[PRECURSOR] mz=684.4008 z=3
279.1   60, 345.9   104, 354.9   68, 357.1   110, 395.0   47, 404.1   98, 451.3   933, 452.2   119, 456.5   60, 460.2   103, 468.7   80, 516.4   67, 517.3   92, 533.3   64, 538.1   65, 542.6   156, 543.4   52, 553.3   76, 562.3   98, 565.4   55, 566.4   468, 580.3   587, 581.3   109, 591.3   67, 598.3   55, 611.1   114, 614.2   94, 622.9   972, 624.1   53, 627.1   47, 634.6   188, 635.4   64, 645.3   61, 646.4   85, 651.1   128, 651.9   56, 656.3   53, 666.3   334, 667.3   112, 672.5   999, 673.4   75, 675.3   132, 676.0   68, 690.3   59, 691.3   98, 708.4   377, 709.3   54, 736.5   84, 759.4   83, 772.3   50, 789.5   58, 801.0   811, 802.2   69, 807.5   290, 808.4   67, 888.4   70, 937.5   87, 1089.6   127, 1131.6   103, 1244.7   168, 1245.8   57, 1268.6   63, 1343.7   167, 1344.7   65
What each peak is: 354.9 = y3++ | 404.1 = b1 or y4++ | 451.3 = y1 | 452.2 = y1 isotope | 533.3 = b2 | 562.3 = y2-H2O | 566.4 = b7++ | 580.3 = y2 | 581.3 = y2 isotope | 622.9 = b8++ | 646.4 = b3 | 672.5 = b9++ | 690.3 = y3-H2O | 691.3 = y3-NH3 | 708.4 = y3 | 709.3 = y3 isotope | 736.5 = b10++ | 759.4 = b4 | 789.5 = y4-H2O | 801.0 = b11++ | 807.5 = y4 | 808.4 = y4 isotope | 888.4 = b5 | 1131.6 = b7 | 1244.7 = b8 | 1245.8 = b8 isotope | 1343.7 = b9 | 1344.7 = b9 isotope
Best match: [TMTpro]-VEILENEIVQEK[TMTpro], 99%
Elemental formula: C79[13C]14H157N17[15N]4O29
Calculated monoisotopic mass: 2050.1807 Da
Intensity explained: 69%
Backbone bonds with an ion: 9 of 11
Source protein: Girdin (CCDC88A, Q3V6T2)
Location: 507-518
Neutral mass: 2050.181 Da

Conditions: The sample was prepared from Homo sapiens. Conditions of this sample: strain: neuroblastoma cell line expressing inducible ALK-BirA*; material: cells; extract: streptavidin pull-down of biotinylated proteins. Proteins were cut into peptides with trypsin. Instrument: Orbitrap Fusion Lumos (fragmentation by CID). Expect fragment mass errors of up to 0.5 m/z.